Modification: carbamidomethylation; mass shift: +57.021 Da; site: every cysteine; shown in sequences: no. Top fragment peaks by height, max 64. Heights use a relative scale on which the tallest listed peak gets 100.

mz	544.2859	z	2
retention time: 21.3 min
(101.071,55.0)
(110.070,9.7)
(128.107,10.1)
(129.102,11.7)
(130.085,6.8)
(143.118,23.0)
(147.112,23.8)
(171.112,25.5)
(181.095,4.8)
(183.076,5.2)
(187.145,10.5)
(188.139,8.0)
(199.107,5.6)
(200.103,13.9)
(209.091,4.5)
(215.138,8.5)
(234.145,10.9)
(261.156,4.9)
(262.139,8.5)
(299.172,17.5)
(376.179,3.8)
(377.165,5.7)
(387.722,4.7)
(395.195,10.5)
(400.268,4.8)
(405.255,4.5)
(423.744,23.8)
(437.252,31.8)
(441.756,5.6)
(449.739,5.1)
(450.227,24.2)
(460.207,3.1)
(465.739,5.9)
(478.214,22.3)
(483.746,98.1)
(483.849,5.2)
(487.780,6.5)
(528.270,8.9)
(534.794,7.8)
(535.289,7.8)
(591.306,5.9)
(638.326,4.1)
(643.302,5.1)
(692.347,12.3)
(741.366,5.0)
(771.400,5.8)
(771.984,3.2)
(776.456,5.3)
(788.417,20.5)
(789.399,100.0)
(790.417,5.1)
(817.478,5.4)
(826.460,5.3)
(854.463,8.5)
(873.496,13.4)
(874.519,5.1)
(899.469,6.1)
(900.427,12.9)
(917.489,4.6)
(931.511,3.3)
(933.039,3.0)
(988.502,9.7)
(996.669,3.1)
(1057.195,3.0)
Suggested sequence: VAQPTITDN[Deamidated]K
Estimated probability: 0.99
Could also be: none
Calculated monoisotopic mass: 1086.5557 Da; Bonds covered: 9 of 9; Protein: Filamin-A (FLNA, P21333); Residues whose order the peaks leave open: none
Fragment matches:
101.071 Q immonium
129.102 y1-18
130.085 y1-17
143.118 a2
147.112 y1
171.112 b2
262.139 y2
299.172 b3
377.165 y3
450.227 y8-18^2+
460.207 y4-18
478.214 y4
528.270 int(PTITD)
591.306 y5
692.347 y6
789.399 y7
900.427 y8-17
988.502 y9

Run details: The sample under study is from Homo sapiens. Cleavage enzyme: trypsin. Spectra were acquired by HCD fragmentation.